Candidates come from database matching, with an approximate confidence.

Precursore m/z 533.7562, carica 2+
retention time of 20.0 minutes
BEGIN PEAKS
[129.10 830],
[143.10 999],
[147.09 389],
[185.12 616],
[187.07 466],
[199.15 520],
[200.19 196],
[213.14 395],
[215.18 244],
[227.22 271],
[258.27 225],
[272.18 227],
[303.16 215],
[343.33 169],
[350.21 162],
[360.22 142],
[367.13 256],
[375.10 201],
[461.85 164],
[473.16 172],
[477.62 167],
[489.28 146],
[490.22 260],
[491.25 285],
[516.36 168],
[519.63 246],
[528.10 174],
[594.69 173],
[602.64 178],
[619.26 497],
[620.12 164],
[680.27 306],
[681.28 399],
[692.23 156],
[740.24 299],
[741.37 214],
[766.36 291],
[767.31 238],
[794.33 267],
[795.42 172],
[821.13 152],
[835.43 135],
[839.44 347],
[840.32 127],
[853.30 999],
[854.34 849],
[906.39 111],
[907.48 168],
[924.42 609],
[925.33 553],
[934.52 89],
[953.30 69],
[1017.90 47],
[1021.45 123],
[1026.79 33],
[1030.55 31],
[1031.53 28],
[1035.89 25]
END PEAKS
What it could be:
1) AAASFEDVEK 0.99
Mods: none
Mass error: -0.0 ppm
Intensity explained: 35%
Bond coverage: 7 of 9
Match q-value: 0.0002
Peak identities:
| m/z | ion |
|---|---|
| 129.10 | y1-H2O |
| 143.10 | b2 |
| 147.09 | y1 |
| 375.10 | y3 |
| 473.16 | y4-NH3 |
| 490.22 | y4 |
| 619.26 | y5 |
| 620.12 | y5+i |
| 692.23 | b7 |
| 766.36 | y6 |
| 853.30 | y7 |
| 906.39 | y8-H2O |
| 924.42 | y8 |

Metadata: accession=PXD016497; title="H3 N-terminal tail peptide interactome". Organism(s): Xenopus laevis. The study asks why the histone variant H3.3, and in particular its serine 31, is required for Xenopus gastrulation. Biotinylated H3.3 N-terminal tail peptides (wild type, S31A, phospho-mimic S31D) were used as baits in pull-downs from interphase or mitotic Xenopus egg extracts to identify proteins attracted or repelled by the S31 change. Peptides were produced with trypsin as the protease. These are HCD spectra acquired on Orbitrap Fusion. MS2 resolution: low (0.5 m/z tolerance).